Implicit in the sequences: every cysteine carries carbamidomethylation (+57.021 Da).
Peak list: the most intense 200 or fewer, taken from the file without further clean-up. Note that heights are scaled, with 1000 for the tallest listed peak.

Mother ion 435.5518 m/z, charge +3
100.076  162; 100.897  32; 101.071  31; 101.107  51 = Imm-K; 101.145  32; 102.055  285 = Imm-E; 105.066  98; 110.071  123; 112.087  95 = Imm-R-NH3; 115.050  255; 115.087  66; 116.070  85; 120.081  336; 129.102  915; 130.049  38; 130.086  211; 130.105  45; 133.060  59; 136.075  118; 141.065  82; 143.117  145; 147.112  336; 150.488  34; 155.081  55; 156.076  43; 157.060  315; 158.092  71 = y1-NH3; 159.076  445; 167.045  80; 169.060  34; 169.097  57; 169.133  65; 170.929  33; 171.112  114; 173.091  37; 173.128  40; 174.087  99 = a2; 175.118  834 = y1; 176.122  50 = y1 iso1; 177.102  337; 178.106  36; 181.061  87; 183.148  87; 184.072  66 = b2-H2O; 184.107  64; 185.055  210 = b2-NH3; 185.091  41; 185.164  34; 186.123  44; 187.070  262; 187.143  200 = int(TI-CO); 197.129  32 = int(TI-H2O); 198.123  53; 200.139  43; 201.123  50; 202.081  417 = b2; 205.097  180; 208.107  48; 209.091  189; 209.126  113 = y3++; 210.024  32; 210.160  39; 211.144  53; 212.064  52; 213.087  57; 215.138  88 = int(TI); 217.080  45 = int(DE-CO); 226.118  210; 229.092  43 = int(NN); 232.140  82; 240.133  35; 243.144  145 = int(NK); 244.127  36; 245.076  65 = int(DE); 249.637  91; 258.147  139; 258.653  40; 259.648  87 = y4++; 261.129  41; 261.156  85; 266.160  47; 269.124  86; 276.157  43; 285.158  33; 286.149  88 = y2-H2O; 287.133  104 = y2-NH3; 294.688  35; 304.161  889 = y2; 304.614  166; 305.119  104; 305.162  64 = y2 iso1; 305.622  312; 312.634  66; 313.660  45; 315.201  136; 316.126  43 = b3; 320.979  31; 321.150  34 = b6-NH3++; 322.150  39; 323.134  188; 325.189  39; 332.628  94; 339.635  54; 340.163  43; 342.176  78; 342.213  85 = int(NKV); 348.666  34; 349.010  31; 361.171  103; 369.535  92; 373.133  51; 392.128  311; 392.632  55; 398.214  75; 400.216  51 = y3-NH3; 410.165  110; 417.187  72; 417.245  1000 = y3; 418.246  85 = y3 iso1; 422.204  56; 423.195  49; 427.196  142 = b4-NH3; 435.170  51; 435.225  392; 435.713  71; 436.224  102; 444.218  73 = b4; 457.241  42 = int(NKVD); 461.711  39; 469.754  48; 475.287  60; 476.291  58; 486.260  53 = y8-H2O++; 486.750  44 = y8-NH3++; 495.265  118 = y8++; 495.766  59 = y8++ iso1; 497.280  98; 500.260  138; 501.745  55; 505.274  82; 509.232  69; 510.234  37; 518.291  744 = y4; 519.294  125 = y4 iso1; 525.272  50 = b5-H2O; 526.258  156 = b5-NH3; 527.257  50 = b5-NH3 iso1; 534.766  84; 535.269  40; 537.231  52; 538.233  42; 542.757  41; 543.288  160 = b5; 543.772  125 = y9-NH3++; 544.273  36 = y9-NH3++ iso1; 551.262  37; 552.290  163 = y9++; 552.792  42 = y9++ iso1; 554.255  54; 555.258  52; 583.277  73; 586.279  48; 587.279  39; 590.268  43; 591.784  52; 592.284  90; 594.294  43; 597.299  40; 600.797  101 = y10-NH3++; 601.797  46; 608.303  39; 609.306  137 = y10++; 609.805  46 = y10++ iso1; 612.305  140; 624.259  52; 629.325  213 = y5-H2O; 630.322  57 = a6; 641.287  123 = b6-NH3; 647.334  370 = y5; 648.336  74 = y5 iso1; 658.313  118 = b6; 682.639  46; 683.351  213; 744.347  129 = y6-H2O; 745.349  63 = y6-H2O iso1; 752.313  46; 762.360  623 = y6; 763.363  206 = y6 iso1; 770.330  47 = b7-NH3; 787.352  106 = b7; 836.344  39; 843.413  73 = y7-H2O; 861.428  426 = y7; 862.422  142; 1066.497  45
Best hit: SNNKVDETIER (confidence 0.99)
Formula: C52H89N17O22 | Bonds covered: 10 of 10 | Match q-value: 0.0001 | From protein: 6-phosphogluconate dehydrogenase, decarboxylating (Mp_5g10660, A0AAF6BH09) | Observed mass: 1303.634 Da | Residues whose order the peaks leave open: none

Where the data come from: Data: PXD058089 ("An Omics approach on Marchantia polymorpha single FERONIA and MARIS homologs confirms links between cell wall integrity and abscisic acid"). Sample from Marchantia polymorpha. Recorded for this sample: run type: fraction series; material: thallus with rhizoids; pooled conditions: Tak-1, Tak-2, Mpfer-1, Mpmri-1; extract: strong cation exchange fractionation; fraction: SCX fraction 7. The enzyme used for digestion was trypsin. Instrument: Q Exactive Plus (fragmentation by HCD).